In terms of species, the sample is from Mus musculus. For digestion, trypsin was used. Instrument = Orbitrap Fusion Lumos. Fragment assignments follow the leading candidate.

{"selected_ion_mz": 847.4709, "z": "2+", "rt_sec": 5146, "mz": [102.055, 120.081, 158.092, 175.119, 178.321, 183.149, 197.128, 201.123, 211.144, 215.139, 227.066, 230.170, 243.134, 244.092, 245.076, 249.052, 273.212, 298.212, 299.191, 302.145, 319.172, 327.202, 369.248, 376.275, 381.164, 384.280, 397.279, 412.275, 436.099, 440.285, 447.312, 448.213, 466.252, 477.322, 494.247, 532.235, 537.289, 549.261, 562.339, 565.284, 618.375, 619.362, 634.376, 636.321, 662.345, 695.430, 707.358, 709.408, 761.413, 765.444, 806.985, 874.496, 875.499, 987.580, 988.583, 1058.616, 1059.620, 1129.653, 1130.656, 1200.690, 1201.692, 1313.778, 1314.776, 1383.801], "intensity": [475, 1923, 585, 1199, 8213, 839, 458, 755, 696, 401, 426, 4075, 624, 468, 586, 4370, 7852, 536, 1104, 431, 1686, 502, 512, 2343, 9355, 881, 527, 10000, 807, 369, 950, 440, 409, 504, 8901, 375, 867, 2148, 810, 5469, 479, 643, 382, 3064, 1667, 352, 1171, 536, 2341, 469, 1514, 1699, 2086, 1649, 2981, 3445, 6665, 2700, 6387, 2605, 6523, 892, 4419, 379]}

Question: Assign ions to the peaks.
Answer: {"y1 +R": 175.119, "y3 +SG": 319.172, "y4 +E": 448.213, "y5 +T": 549.261, "y6 +L": 662.345, "y7 +V": 761.413, "y8 +I": 874.496, "y9 +L": 987.580, "y10 +A": 1058.616, "y11 +A": 1129.653, "y12 +A": 1200.690, "y13 +L": 1313.778, "b1 +(tmt)-C(triox)": 381.164, "b2 +L": 494.247, "b3 +A": 565.284, "b4 +A": 636.321, "b5 +A": 707.358, "y1-NH3": 158.092, "y3-NH3": 302.145, "y5-NH3": 532.235, "a2": 466.252, "a3": 537.289, "ALI internal": 298.212, "LAAA internal": 327.202, "AALI internal": 369.248, "ALIV internal": 397.279, "Imm-E": 102.055, "whole tag": 230.170}

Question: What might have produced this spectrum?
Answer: (tmt)-C(triox)LAAALIVLTESGR (probable, 90%)

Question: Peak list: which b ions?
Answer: b1, b2, b3, b4 and b5.

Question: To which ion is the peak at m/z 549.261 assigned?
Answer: The peak at m/z 549.261 is assigned to y5, which represents the last 5 residues (TESGR), charge 1+.